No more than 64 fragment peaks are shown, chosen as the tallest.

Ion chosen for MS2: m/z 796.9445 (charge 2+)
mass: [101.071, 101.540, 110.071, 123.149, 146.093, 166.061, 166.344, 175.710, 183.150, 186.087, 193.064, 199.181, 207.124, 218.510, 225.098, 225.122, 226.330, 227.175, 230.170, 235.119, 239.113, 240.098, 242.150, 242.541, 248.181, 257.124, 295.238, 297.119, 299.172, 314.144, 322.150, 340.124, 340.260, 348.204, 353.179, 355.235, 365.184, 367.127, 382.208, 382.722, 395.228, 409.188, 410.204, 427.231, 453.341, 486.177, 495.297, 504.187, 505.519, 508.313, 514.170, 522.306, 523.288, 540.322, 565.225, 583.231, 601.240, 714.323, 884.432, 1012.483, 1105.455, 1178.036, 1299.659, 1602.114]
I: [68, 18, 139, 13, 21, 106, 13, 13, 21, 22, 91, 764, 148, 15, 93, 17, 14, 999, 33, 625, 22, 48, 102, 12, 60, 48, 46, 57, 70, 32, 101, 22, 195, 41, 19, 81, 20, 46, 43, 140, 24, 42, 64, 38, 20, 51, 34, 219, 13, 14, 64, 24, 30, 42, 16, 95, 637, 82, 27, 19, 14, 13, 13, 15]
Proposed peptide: LLLLQQGLLPHSSC[Propionamide] (secure)
Mods: propionamide on C14
Formula: C71H121N19O20S
Calculated mass: 1591.8756 Da
Precursor error: -0.7 ppm
Share of listed intensity explained: 80%
Bonds covered: 10 of 13
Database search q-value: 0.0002
Observed mass: 1591.874 Da
Residues whose order the peaks leave open: G7-L8
Fragment assignments:
101.07: immonium Q
110.07: immonium H
186.09: internal QG
193.06: y1
199.18: a2
207.12: internal PH-CO
225.10: internal HS
227.18: b2
235.12: internal PH
242.15: internal LQ
257.12: internal QQ
299.17: internal QGL
314.14: internal QQG
322.15: internal PHS
340.26: b3
348.20: internal LPH
355.24: internal LLQ
367.13: y3
427.23: internal LQQG
453.34: b4
486.18: y4-H2O
504.19: y4
583.23: y5-H2O
601.24: y5
714.32: y6
884.43: y8
1012.48: y9

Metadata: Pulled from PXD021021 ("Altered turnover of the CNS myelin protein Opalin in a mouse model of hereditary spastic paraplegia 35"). organism=Mus musculus. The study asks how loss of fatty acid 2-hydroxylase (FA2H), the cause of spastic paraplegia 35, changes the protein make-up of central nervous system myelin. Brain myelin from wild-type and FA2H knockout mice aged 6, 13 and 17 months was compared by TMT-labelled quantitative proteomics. Recorded for this sample: material: brain myelin; mixed conditions: wild type and FA2H knockout at 6, 13 and 17 months. Digestion: trypsin. Acquired on LTQ Orbitrap Velos. Where isotope peaks gave a fragment's charge, it was converted to its singly charged m/z.